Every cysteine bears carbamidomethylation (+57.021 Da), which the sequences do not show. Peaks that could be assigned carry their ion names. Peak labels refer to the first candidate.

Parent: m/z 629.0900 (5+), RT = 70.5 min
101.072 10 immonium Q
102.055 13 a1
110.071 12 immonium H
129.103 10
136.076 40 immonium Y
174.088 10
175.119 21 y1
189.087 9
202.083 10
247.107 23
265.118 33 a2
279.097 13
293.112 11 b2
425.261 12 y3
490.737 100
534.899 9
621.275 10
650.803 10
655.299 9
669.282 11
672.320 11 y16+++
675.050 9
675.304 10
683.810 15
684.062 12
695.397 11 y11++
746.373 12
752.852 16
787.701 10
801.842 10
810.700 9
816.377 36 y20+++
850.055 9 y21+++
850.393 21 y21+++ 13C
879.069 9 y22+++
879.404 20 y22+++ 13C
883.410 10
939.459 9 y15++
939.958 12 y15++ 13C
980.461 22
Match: EYVNSTSEESHDEDEIRPVQQQDLHR at M+1 (90%)
Elemental formula: C129H198N40O52
Explained intensity: 45%
Taxon: Homo sapiens
Measured neutral mass: 3140.414 Da (M+1 peak)

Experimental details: Sample organism: Homo sapiens. Sample conditions: material: prostate tissue, FFPE radical prostatectomy; method: Super-SILAC spike-in standard, Q Exactive; extract: whole cell protein extract, FASP digest, SAX fractionation. Digestion was done with trypsin. MS/MS fragmentation: HCD.